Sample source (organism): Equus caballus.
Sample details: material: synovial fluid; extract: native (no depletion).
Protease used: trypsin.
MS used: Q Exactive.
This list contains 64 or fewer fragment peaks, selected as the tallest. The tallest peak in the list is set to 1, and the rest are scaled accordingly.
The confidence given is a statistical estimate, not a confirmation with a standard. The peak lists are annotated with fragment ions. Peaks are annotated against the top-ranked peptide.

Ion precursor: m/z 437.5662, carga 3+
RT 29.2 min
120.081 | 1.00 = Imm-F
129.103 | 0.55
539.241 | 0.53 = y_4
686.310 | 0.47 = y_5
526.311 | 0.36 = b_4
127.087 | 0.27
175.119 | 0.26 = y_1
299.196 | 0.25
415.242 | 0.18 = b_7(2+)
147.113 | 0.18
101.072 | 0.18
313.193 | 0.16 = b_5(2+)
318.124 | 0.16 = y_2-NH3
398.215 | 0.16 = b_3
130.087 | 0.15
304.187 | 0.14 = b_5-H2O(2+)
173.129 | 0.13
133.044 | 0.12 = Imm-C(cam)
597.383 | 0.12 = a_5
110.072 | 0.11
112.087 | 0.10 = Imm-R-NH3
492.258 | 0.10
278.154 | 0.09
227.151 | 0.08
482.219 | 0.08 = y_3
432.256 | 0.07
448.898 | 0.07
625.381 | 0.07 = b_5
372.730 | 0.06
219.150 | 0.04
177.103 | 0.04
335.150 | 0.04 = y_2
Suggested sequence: [+57.0215]-RPSKVFGFC[+57.0215]R
Reliability: likely
Lower-ranked matches: none found